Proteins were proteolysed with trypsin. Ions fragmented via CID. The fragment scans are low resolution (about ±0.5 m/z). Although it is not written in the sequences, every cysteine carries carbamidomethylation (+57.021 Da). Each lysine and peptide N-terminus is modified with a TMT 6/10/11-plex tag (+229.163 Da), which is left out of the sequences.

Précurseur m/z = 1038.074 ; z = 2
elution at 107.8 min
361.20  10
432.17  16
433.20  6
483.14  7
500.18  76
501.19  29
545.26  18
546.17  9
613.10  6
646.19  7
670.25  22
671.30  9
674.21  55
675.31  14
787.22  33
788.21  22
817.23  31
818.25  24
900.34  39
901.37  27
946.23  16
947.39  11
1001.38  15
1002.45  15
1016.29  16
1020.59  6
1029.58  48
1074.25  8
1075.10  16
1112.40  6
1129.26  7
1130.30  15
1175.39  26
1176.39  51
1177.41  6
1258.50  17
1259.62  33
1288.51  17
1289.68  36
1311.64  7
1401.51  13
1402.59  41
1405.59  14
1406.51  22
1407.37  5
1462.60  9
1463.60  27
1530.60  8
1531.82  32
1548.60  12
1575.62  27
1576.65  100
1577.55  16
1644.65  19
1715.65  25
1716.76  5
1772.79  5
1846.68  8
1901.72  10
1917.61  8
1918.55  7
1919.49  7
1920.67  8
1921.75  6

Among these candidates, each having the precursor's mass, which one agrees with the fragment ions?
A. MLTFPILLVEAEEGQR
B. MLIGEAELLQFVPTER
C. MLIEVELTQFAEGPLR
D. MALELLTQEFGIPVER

MALELLTQEFGIPVER, choice D.

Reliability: 99%
Assigned peaks: 361.20 = b1; 432.17 = b2; 433.20 = b2 13C; 483.14 = y4-NH3; 500.18 = y4; 501.19 = y4 13C; 545.26 = b3; 546.17 = b3 13C; 613.10 = y5; 646.19 = a4; 670.25 = y6; 671.30 = y6 13C; 674.21 = b4; 675.31 = b4 13C; 787.22 = b5; 788.21 = b5 13C; 817.23 = y7; 900.34 = b6; 901.37 = b6 13C; 946.23 = y8; 947.39 = y8 13C; 1001.38 = b7; 1074.25 = y9; 1112.40 = b8-NH3; 1175.39 = y10; 1258.50 = b9; 1288.51 = y11; 1401.51 = y12; 1405.59 = b10; 1462.60 = b11; 1530.60 = y13; 1575.62 = b12